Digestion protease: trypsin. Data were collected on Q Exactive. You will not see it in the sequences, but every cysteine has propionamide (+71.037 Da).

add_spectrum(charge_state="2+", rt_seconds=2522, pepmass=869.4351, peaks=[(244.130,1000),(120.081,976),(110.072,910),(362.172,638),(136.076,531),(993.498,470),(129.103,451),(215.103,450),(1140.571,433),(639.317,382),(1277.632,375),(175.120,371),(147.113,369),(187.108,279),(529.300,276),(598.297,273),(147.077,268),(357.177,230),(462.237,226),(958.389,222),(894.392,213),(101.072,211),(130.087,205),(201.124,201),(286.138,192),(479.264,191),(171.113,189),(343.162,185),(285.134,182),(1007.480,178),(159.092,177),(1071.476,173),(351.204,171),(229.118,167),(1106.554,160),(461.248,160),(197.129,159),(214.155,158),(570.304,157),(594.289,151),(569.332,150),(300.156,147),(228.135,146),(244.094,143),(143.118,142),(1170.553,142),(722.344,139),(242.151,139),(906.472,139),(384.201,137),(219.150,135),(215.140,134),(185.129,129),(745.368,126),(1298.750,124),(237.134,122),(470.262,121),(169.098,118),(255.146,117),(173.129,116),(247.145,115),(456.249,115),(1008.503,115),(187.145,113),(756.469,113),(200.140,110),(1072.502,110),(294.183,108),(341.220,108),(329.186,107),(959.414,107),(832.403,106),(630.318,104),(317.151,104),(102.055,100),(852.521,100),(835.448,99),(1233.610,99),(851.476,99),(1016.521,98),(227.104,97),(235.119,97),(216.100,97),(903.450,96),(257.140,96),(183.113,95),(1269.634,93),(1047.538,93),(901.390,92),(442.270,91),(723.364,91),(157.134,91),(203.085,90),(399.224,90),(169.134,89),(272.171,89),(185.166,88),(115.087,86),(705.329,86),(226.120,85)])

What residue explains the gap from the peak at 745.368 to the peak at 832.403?
The peaks are 87.035 apart, matching serine (S) with residue mass 87.032.

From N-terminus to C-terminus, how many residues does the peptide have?
Residue count: 15.

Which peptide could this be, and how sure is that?
* DVFVHFSAIQDQGFK | 0.99

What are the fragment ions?
147.113: y1 | 294.183: y2 | 351.204: y3 | 479.264: y4 | 594.289: y5 | 722.344: y6 | 835.448: y7 | 906.472: y8 | 993.498: y9 | 1140.571: y10 | 1277.632: y11 | 639.317: y11^2 | 215.103: b2 | 362.172: b3 | 461.248: b4 | 598.297: b5 | 745.368: b6 | 832.403: b7 | 903.450: b8 | 1016.521: b9 | 630.318: b11^2 | 129.103: y1-H2O | 130.087: y1-NH3 | 462.237: y4-NH3 | 705.329: y6-NH3 | 187.108: a2 | 570.304: a5 | 157.134: internal AI-CO | 185.129: internal AI | 214.155: internal IQ-CO | 216.100: internal QD-CO | 219.150: internal VF-CO | 237.134: internal VH | 242.151: internal IQ | 244.094: internal QD | 247.145: internal VF | 257.140: internal HF-CO | 285.134: internal HF | 357.177: internal IQD | 384.201: internal FVH | 101.072: Imm-Q | 110.072: Imm-H | 120.081: Imm-F

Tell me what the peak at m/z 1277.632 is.
m/z 1277.632 corresponds to y11, i.e. the last 11 residues (HFSAIQDQGFK), charge 1+.

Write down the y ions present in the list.
y1, y2, y3, y4, y5, y6, y7, y8, y9, y10 and y11.

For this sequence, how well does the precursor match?
Calculated m/z 869.4334 implies an error of +2.0 ppm.

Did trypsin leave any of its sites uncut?
None present.